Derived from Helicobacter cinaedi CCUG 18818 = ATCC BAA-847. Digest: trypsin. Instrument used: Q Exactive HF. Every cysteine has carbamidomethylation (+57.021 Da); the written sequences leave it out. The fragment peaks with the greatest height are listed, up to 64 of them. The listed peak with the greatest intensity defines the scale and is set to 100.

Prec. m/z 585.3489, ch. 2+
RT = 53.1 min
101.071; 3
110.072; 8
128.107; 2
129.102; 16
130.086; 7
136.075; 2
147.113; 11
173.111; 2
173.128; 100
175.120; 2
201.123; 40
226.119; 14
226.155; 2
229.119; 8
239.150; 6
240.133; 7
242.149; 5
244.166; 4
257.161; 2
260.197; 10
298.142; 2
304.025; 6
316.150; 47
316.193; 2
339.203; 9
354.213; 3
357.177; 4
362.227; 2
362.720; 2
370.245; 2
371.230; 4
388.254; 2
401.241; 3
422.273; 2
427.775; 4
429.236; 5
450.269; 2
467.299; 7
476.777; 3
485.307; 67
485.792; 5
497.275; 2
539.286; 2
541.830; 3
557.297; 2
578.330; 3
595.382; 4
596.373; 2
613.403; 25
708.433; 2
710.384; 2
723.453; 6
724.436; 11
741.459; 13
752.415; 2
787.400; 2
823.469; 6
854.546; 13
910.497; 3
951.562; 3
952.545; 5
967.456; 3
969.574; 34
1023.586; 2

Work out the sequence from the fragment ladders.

The neutral mass of the precursor (m/z 585.3489, 2+) is 1168.683 Da.

y ladder as read from the C-terminus, with water plus a proton (19.018) as the base:
y1 147.113: +128.095 = K
y2 260.197: +113.084 = L/I
y3 388.254: +128.057 = Q
y4 485.307: +97.053 = P
y5 613.403: +128.096 = K
y6 741.459: +128.056 = Q
y7 854.546: +113.087 = L/I
y8 969.574: +115.028 = D
MH+ minus the last y ion: 200.12 = possibly L/I + S, or T + V

b ions, from the N-terminus, starting at a proton (1.007):
b2 201.123: +200.116 = possibly L/I + S, or T + V
b3 316.150: +115.027 = D
b4 429.236: +113.086 = L/I
b5 557.297: +128.061 = Q
b ion 910.497: +353.200 = an unassigned stretch
b ion 1023.586: +113.089 = L/I
The gap from the last b ion to the whole peptide (MH+, less water) is 128.09, which corresponds to K

Putting the steps together: [200.116 Da]DLQKPQLK. This is not a full sequence. Read L as L or I.

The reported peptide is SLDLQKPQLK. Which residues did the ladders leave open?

SL weighs 200.116, for the gap of 200.116.
The peptide's calculated mass is 1168.682 Da.

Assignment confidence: firm, 99%
Matched peaks: a2 at 173.128; y4 at 485.307; b3 at 316.150; b2 at 201.123; y8 at 969.574; y5 at 613.403; y1-H2O at 129.102; internal PQ at 226.119; y6 at 741.459; y7 at 854.546; y6-NH3 at 724.436; y1 at 147.113; y2 at 260.197; internal PQL at 339.203; internal LD at 229.119; y1-NH3 at 130.086; y4-H2O at 467.299; internal LQ at 242.149; b4 at 429.236; y8-NH3 at 952.545; y7²⁺ at 427.775; y6²⁺ at 371.230; internal DLQ at 357.177; a4 at 401.241; y9²⁺ at 541.830; b8 at 910.497; y8-NH3²⁺ at 476.777; immonium Q at 101.071; y8-H2O at 951.562; internal QKP at 354.213; b3-H2O at 298.142; y6-NH3²⁺ at 362.720; y3-H2O at 370.245; b9 at 1023.586; y3 at 388.254; b5-H2O at 539.286; internal QK at 257.161; b5 at 557.297; internal KP at 226.155; y5-NH3 at 596.373